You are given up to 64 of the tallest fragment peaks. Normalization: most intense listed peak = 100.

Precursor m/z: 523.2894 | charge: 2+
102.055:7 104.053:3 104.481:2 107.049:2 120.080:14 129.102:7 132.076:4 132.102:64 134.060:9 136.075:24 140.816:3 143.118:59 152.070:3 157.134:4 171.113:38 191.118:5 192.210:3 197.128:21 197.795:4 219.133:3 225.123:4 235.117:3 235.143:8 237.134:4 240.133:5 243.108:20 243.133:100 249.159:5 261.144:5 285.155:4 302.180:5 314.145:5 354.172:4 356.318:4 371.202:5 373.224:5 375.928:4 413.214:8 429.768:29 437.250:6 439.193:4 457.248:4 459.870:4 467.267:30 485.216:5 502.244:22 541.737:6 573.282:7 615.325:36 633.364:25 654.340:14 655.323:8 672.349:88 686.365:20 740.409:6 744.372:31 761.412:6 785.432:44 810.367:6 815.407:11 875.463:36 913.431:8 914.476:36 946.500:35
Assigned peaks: y1 132.102; y2 261.144; y5 633.364; y7 875.463; y8 946.500; b2 171.113; b3 285.155; b4 413.214; b6 672.349; b7 785.432; b8 914.476; y2-H2O 243.133; b6-H2O 654.340; b6-NH3 655.323; a2 143.118; int(NQ) 243.108; int(ANQ) 314.145; int(NQK) 371.202; int(KMI) 373.224; int(NQKM) 502.244; imm. E 102.055; imm. M 104.053
Match: VANQKMIEL
Probability correct: 0.99
Modifications: none
Protein: HEAT repeat-containing protein 1 (HEATR1, Q9H583)
Residues: 659-667
Species: Homo sapiens
Neutral mass: 1044.564 Da

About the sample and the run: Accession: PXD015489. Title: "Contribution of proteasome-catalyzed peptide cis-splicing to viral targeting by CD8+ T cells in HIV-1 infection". The origin of the sample is Homo sapiens. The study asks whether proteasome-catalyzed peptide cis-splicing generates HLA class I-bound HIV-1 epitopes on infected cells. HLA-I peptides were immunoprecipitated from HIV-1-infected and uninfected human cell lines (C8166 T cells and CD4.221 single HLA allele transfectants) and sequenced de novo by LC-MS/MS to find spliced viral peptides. Cells lysed, HLA-I complexes immunoprecipitated with W6/32, peptides acid-eluted, RP-HPLC fractionated (odd/even pools without beta2-microglobulin), label-free LC-MS/MS on Orbitrap Fusion Lumos with de novo sequencing. Sample details: strain: CD4.221 HLA-C*03:03 transfectant; material: B cell line cells; treatment: HIV-1 NL4-3 infection; extract: HLA class I-bound peptides (W6/32 immunoprecipitation). The peptides were not produced by a protease digestion step. Data acquired on Orbitrap Fusion Lumos.